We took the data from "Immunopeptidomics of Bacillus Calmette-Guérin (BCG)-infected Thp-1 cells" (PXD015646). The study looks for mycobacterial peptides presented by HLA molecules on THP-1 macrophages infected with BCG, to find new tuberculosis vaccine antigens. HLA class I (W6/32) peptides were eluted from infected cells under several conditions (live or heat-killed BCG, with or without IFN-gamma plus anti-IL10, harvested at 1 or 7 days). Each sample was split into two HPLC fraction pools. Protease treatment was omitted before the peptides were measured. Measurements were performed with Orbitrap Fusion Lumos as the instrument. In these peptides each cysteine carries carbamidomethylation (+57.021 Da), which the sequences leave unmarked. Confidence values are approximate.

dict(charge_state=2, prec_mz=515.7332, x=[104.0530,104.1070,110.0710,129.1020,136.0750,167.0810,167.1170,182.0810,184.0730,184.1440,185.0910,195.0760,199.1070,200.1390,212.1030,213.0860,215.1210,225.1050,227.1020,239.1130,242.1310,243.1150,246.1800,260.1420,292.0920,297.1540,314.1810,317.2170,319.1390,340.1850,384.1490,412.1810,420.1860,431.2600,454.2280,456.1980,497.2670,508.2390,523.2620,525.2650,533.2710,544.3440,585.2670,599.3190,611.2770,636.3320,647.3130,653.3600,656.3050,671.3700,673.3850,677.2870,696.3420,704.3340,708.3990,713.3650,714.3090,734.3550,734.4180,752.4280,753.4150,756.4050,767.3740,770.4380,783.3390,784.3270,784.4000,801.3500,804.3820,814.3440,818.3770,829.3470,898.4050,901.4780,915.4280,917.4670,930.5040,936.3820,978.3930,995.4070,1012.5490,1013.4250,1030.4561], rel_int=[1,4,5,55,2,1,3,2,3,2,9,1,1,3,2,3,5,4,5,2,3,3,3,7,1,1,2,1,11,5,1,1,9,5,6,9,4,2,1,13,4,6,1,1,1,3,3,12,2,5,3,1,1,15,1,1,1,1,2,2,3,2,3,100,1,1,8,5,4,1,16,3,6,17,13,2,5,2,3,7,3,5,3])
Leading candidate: DPNGNITHY
Estimated probability: 0.99
Alternatives: none
Modified residues: none
Molecular formula: C44H63N13O16
Theoretical neutral mass: 1029.4516 Da
Bond coverage: 8 of 8
Protein match: Insulin receptor (INSR, P06213)
Position in protein: 647-655
Neutral mass: 1029.452 Da
Peak identities: 110.07 immonium H | 136.08 immonium Y | 182.08 y1+ | 185.09 a2+ | 195.08 b2-H2O+ | 213.09 b2+ | 319.14 y2+ | 384.15 b4+ | 420.19 y3+ | 533.27 y4+ | 611.28 b6+ | 647.31 y5+ | 704.33 y6+ | 801.35 y7-NH3+ | 818.38 y7+ | 898.41 y8-NH3+ | 915.43 y8+ | 1030.46 p+